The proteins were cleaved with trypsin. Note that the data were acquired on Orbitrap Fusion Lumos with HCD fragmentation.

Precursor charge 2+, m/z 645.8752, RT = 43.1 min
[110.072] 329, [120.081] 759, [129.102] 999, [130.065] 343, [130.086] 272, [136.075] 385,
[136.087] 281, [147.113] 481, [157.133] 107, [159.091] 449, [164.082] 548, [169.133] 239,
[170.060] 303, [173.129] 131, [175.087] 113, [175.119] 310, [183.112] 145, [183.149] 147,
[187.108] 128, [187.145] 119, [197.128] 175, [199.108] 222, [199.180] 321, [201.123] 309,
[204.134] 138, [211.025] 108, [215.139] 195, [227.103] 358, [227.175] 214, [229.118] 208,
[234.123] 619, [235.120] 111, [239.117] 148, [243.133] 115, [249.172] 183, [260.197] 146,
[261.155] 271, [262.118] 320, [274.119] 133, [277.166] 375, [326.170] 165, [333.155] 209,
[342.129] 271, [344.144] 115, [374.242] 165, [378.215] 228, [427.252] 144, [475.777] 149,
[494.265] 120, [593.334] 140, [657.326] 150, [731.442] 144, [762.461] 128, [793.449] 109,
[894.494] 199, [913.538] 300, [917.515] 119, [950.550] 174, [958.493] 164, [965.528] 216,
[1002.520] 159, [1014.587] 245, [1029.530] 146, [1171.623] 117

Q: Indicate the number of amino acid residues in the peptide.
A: Its length is 12 residues.

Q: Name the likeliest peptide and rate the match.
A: [Delta:H(2)C(2)]-HLTPVTLELGGK
How sure: 85%
Runners-up: something else (15%)

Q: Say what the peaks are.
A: 147.113 y1 +K | 204.134 y2 +G | 261.155 y3 +G | 374.242 y4 +L | 913.538 y9 | 1014.587 y10 +T | 164.082 b1 +[Delta:H(2)C(2)]-H | 277.166 b2 +L | 378.215 b3 +T | 917.515 b8 | 129.102 y1-H2O | 130.086 y1-NH3 | 187.108 y2-NH3 | 136.087 a1 | 249.172 a2 | 110.072 immonium H

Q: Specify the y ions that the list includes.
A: y1, y2, y3, y4, y9 and y10.

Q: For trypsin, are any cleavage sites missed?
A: The peptide contains none.

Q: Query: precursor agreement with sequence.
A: The error is +1.2 ppm, given a calculated m/z of 645.8744.